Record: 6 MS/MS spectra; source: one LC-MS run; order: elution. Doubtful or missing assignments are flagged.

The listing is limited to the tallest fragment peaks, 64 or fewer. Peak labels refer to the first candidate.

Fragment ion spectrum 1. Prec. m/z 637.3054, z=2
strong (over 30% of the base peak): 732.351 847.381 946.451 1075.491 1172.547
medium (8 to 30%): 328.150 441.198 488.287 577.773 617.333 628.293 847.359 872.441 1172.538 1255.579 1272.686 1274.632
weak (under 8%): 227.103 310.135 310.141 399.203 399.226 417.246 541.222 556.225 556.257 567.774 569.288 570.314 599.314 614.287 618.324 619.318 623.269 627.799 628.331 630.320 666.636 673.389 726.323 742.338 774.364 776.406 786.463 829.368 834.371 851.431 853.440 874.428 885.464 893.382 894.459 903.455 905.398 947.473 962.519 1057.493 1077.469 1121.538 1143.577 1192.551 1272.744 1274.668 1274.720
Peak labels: nothing assigned
Possible sequences: no confident match

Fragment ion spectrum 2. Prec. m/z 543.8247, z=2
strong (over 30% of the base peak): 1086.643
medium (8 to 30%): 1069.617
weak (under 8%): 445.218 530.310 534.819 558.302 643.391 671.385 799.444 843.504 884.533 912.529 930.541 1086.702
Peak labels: 530.310 [a5], 534.819 [parent-H2O(2+)], 558.302 [b5], 643.391 [y5], 671.385 [b6], 884.533 [a8], 912.529 [b8], 1086.643 [parent]
Possible sequences:
1) KMALNLLQR, likely, 80%
2) other, long shot, 20%

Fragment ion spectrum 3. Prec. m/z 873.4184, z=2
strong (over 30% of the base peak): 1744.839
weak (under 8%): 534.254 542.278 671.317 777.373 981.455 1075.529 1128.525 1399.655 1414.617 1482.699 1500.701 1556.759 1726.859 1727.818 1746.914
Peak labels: 671.317 [y5-H2O]
Possible sequences:
1) FEVFGYNSINERDR, long shot, 35%
2) other, likely, 65%

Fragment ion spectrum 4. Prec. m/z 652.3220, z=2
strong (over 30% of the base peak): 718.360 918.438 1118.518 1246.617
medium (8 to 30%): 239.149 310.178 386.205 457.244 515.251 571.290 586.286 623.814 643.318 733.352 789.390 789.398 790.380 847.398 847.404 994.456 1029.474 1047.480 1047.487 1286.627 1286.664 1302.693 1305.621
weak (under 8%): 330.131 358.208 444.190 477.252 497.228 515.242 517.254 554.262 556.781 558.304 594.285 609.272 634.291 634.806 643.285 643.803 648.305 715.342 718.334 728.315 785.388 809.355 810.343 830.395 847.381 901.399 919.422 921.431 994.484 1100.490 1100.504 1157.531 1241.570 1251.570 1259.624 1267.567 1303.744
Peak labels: nothing assigned
Possible sequences: not identified

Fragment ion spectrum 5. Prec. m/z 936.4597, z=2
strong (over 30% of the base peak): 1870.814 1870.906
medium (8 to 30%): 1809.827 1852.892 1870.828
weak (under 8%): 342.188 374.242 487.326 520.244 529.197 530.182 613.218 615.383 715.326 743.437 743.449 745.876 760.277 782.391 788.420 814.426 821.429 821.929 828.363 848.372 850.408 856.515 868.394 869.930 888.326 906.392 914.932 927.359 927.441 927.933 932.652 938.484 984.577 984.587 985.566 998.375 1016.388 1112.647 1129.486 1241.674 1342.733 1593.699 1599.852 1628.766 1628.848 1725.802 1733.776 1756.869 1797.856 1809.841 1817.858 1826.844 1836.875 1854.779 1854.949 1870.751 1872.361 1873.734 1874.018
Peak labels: nothing assigned
Possible sequences: none found

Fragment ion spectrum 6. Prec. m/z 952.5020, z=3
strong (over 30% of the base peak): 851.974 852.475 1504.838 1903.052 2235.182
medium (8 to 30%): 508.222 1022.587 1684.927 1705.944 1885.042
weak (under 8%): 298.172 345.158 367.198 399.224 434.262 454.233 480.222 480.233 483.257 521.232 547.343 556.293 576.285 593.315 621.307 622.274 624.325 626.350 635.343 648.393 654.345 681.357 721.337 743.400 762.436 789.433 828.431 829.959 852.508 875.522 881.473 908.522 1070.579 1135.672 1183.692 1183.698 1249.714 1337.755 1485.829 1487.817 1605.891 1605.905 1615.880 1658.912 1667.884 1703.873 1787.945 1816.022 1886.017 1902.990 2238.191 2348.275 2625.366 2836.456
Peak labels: nothing assigned
Possible sequences: unidentified

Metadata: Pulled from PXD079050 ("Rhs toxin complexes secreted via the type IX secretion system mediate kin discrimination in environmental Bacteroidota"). Organism: Chryseobacterium nematophagum. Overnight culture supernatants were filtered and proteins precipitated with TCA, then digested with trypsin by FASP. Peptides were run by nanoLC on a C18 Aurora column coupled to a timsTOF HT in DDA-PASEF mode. Conditions of this sample: material: culture supernatant (secreted proteins); time: overnight culture; extract: TCA precipitation. Enzymatic digestion was performed using trypsin. Acquisition instrument: timsTOF HT.